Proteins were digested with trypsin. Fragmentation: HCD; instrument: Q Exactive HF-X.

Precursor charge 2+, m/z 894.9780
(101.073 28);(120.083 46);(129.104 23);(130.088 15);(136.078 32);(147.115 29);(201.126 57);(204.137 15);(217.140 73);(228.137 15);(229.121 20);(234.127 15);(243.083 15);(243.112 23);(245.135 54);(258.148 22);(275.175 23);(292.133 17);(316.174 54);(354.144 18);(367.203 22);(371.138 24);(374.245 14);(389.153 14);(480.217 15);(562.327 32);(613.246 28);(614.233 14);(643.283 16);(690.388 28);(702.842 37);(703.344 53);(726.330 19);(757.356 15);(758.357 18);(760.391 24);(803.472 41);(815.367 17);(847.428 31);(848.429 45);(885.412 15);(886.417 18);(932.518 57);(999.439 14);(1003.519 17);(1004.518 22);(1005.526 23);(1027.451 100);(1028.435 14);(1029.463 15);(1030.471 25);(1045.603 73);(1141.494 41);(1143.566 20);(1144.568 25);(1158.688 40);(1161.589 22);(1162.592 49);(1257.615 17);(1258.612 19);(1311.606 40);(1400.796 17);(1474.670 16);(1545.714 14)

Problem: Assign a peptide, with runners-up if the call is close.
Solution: EMQNQLLELQSTVQK [confident]

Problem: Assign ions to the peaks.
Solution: 101.07 -> Q immonium, 129.10 -> y(1)-H2O, 130.09 -> y(1)-NH3, 147.12 -> y(1), 243.08 -> b(2)-H2O, 258.15 -> y(2)-NH3, 275.18 -> y(2), 374.25 -> y(3), 389.15 -> b(3), 562.33 -> y(5), 613.25 -> b(5)-H2O, 614.23 -> b(5)-NH3, 690.39 -> y(6), 726.33 -> b(6)-H2O, 803.47 -> y(7), 932.52 -> y(8), 1045.60 -> y(9), 1158.69 -> y(10), 1400.80 -> y(12)

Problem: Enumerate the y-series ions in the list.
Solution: y1, y2, y3, y5, y6, y7, y8, y9, y10 and y12.

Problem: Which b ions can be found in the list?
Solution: b3.

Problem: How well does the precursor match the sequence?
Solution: The calculated value is m/z 894.9617, and the resulting error is +18.3 ppm.